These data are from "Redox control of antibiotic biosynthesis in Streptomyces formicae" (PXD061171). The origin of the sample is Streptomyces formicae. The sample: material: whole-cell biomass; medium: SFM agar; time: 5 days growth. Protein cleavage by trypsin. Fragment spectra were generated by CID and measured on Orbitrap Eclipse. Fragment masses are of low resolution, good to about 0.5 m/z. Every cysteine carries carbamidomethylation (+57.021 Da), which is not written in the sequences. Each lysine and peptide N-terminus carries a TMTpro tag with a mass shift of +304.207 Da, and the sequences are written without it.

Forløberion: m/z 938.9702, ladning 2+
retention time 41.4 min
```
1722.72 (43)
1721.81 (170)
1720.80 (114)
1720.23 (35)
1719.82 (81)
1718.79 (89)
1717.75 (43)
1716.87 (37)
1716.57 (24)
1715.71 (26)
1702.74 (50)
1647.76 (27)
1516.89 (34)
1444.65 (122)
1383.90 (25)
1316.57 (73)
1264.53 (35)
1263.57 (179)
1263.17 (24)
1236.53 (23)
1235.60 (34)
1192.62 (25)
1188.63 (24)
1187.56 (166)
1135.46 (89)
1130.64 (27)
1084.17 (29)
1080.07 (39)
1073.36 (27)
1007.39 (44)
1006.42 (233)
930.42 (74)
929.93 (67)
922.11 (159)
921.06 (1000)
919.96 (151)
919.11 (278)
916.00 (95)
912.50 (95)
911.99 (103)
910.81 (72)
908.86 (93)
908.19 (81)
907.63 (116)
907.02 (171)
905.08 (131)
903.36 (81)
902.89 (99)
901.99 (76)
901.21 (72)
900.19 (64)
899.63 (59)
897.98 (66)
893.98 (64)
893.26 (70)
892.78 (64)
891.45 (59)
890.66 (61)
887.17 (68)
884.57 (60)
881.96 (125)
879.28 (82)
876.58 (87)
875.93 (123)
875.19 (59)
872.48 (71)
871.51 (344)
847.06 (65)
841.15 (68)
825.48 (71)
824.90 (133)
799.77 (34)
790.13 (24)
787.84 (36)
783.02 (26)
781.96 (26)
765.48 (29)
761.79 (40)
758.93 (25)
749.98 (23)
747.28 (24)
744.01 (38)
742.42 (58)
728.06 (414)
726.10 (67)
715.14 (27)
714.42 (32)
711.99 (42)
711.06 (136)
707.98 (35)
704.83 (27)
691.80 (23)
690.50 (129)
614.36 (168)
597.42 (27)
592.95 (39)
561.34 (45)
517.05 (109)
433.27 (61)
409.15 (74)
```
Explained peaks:
m/z 614.36: y6
m/z 742.42: y8
m/z 871.51: y9
m/z 1130.64: y12
m/z 1187.56: y13
m/z 1316.57: y14
m/z 1444.65: y16
m/z 433.27: b1
m/z 561.34: b3
m/z 690.50: b4
m/z 891.45: b7
m/z 1006.42: b8
m/z 1135.46: b9
m/z 1192.62: b10
m/z 1263.57: b11
m/z 1702.74: b16
m/z 597.42: y6-NH3
m/z 1235.60: a11
m/z 929.93: parent-H2O 2+
m/z 872.48: y9 isotope
m/z 1007.39: b8 isotope
m/z 1188.63: y13 isotope
m/z 1264.53: b11 isotope
Best hit: QGAEGGSDEGAPGVVSR
Probability: 0.99
Modifications: only the fixed ones; Elemental formula: C70[13C]7H126N22[15N]2O30; Calculated mass: 1875.9247 Da; Mass error: +0.6 ppm; Explained intensity: 24%; Backbone bonds with an ion: 10 of 16; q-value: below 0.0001; Source protein: L-cysteine:1D-myo-inositol 2-amino-2-deoxy-alpha-D-glucopyranoside ligase (mshC, A0A291Q4Y0); Position in protein: 383-399; Organism: Streptomyces formicae; Observed mass: 1875.926 Da